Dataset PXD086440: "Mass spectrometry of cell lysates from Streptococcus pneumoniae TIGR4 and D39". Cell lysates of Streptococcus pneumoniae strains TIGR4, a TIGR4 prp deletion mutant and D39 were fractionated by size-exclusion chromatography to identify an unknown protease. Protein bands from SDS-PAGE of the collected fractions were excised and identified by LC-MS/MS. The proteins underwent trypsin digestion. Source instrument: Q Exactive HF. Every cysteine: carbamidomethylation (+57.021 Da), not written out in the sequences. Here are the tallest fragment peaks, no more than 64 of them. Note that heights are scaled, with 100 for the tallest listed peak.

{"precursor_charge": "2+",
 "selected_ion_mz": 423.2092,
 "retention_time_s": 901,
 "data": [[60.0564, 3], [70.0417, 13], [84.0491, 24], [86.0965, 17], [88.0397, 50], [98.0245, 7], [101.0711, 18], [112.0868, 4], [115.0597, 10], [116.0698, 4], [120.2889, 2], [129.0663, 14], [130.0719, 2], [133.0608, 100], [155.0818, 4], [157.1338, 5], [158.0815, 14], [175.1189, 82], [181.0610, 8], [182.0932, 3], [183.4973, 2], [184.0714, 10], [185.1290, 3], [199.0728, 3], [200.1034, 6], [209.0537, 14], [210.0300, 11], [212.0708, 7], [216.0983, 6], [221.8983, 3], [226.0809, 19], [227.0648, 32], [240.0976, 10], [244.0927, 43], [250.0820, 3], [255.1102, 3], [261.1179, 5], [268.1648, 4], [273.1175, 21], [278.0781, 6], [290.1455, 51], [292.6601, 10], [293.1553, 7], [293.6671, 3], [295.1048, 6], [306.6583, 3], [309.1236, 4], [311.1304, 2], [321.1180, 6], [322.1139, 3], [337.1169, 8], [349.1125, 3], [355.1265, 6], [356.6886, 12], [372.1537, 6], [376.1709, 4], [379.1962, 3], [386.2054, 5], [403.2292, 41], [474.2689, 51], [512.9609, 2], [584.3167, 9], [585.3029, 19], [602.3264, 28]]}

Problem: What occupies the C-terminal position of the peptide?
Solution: It is arginine (R).

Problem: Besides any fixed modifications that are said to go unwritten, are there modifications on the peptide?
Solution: None to report.

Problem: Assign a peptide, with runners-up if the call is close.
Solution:
#1 DQQAIDR, probability 0.98

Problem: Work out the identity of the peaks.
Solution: {"y1": 175.1189, "y2": 290.1455, "y3": 403.2292, "y4": 474.2689, "y5": 602.3264, "b2": 244.0927, "b3": 372.1537, "y2-NH3": 273.1175, "y3-NH3": 386.2054, "y5-H2O": 584.3167, "y5-NH3": 585.3029, "y5-H2O++": 292.6601, "y5-NH3++": 293.1553, "y6-H2O++": 356.6886, "b2-H2O": 226.0809, "b2-NH3": 227.0648, "b3-NH3": 355.1265, "a1": 88.0397, "a2": 216.0983, "internal-AI-CO": 157.1338, "internal-AI": 185.1290, "internal-QA": 200.1034, "imm. L/I": 86.0965, "imm. Q": 101.0711, "imm. R-NH3": 112.0868}

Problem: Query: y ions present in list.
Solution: y1, y2, y3, y4 and y5.

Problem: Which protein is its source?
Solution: Enolase (eno, Q04KG2, Streptococcus pneumoniae), residues 86 to 92.

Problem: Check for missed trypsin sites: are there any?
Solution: No missed cleavages.

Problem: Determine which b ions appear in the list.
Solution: b2 and b3.